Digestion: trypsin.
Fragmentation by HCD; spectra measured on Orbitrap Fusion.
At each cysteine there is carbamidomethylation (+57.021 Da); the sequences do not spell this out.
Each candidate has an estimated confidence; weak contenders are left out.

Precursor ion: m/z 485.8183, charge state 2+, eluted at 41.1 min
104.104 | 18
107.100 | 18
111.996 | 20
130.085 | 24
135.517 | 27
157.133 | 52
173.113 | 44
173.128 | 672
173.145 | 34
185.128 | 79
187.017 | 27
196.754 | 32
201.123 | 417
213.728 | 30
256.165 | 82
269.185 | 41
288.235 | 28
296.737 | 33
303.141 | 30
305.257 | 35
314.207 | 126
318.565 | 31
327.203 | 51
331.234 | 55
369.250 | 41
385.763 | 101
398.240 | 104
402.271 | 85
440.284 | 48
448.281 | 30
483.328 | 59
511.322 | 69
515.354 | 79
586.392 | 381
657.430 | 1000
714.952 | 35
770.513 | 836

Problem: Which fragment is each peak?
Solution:
- 331.234: y3
- 402.271: y4
- 515.354: y5
- 586.392: y6
- 657.430: y7
- 770.513: y8
- 385.763: y8(2+)
- 201.123: b2
- 314.207: b3
- 130.085: y1-NH3
- 173.128: a2
- 157.133: internal IA-CO
- 185.128: internal IA
- 256.165: internal IAA
- 327.203: internal AALA
- 369.250: internal LIAA

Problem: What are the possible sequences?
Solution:
1. SLIAALAALK (secure, 99%)

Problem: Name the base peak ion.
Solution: For m/z 657.430, the assignment is y7: the last 7 residues (AALAALK), charge 1+.

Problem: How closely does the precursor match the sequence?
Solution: The error is -0.2 ppm, given a calculated m/z of 485.8184.

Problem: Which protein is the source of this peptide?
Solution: Epimerase family protein (FEAC_27370, A0A0D8FQI9), residues 133 to 142.